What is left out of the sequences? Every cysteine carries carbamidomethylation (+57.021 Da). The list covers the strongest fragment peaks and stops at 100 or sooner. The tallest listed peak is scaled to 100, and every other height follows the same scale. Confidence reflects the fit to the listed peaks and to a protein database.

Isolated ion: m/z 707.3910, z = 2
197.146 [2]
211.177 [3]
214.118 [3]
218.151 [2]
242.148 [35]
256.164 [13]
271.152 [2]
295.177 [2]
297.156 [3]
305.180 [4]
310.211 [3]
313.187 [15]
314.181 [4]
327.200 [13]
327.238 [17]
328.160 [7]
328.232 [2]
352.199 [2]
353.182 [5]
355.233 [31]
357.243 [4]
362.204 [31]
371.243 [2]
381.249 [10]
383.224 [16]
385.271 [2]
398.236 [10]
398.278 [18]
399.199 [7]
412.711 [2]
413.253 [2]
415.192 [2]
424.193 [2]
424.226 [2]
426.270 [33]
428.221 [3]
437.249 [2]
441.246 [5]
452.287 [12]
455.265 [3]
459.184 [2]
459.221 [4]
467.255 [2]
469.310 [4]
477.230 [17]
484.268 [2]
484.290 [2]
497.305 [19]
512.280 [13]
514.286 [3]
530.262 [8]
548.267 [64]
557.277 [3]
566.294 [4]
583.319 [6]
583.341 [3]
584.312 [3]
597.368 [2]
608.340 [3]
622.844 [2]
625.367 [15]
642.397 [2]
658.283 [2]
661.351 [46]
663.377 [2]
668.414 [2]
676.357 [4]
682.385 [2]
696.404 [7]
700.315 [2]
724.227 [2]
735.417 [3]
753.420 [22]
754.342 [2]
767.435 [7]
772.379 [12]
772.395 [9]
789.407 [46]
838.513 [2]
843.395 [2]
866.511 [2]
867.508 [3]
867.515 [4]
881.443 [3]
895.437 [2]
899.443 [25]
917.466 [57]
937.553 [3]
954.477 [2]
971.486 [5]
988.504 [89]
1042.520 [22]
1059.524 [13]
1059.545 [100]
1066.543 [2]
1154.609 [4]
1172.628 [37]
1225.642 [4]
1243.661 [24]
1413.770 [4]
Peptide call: AVALAAQQIADGSAK
Confidence in the match: 0.99
Competing matches: none in contention
Chemical formula: C60H104N18O21 | Calculated monoisotopic mass: 1412.7623 Da | Mass error: +3.6 ppm | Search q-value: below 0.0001 | Species: Caulobacter vibrioides | Order not fixed by the main ion series: A1-V2, A14-K15
Matched peaks:
y11 1059.545
y10 988.504
y6 548.267
y9 917.466
y8 789.407
y7 661.351
y12 1172.628
b3 242.148
b5 426.270
b4 355.233
y4 362.204
y13 1243.661
b8 753.420
y11-NH3 1042.520
b6 497.305
a5 398.278
a4 327.238
y5 477.230
b7 625.367
int. QIA 313.187
int. ALAA 327.200
int. ALA 256.164
y8-NH3 772.379
y6-H2O 530.262
int. AAQQ 399.199
int. AQQ 328.160
y10-NH3 971.486
int. AQQI 441.246
a6 469.310
y5-H2O 459.221
y12-H2O 1154.609
y3 305.180
y13-H2O 1225.642
p 1413.770
b8-H2O 735.417
b7-NH3 608.340
b10 937.553
a7 597.368
b9 866.511
a9 838.513
y2 218.151

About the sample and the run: Sample: Caulobacter vibrioides NA1000. Washed cell pellets lysed by pressure disruption with 0.01% SDS; FASP with DTT/iodoacetamide and overnight trypsin digestion; nanoElute C18 25 cm nano-LC coupled to timsTOF Pro, DDA-PASEF, Mascot search. Conditions of this sample: strain: NA1000; material: whole cells. Protein digestion was performed with trypsin. Measurements were performed with timsTOF Pro as the instrument.